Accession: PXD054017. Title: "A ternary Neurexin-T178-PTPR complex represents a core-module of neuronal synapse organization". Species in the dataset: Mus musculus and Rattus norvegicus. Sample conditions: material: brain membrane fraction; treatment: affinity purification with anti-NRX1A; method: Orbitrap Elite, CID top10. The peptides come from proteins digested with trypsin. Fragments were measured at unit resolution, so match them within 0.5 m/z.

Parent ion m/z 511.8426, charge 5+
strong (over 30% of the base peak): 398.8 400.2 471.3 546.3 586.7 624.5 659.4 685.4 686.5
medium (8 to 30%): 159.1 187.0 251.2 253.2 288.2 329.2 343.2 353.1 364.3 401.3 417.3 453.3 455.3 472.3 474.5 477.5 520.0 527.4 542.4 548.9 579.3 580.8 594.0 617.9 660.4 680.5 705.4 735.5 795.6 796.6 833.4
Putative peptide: RGDAVWLLSHDHDGYGAYSNHGK (very high)
Modified residues: none
Molecular formula: C112H159N35O35
Monoisotopic mass: 2554.1738 Da
Precursor error: +1.1 ppm
Matched intensity: 51%
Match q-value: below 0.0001
Peaks accounted for: {"Imm-W": 159.1, "b3": 329.2, "b6²⁺": 343.2, "b4": 400.2, "b4 isotope": 401.3, "y8²⁺": 417.3, "y4": 455.3, "a5": 471.3, "y13³⁺": 474.5, "y10²⁺": 527.4, "y5": 542.4, "y16³⁺": 586.7, "y17³⁺": 624.5, "b6": 685.4, "y18³⁺": 686.5, "y6": 705.4, "y8": 833.4}